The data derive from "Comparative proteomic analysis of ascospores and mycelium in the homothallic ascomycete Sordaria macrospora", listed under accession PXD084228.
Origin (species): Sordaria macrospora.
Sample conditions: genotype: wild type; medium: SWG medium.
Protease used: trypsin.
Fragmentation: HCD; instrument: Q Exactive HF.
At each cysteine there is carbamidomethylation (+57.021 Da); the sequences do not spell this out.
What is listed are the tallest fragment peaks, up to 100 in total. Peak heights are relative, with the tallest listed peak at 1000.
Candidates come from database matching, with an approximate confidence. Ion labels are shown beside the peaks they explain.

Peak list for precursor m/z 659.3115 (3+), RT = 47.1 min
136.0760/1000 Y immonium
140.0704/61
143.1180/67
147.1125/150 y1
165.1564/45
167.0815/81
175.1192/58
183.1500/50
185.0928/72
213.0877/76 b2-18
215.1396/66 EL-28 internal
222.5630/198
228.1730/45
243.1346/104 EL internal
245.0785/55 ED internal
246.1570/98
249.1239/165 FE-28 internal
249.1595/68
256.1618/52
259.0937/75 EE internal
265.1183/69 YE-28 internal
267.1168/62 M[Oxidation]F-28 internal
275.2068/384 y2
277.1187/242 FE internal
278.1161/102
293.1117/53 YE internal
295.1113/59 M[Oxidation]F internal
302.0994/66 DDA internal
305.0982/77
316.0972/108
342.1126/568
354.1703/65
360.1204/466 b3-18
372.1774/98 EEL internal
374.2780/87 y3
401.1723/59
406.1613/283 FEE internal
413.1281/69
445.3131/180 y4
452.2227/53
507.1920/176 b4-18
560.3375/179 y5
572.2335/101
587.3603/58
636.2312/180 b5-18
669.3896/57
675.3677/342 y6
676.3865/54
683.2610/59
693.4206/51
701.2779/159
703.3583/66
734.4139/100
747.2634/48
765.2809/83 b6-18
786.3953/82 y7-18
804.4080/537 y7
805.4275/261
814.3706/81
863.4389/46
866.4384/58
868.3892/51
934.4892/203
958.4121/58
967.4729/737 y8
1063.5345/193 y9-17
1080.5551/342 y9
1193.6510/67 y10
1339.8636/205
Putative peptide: ETM[Oxidation]FEELLYEDDAVKK
Est. probability: 0.99
Mods: oxidation on M3
Chemical formula: C87H134N18O32S
Theoretical neutral mass: 1974.9132 Da
Intensity explained: 64%
Bond coverage: 10 of 15
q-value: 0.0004
Source protein: dynamin GTPase (SMACR_08468, A0A8S8ZH50)
Protein's organism: Sordaria macrospora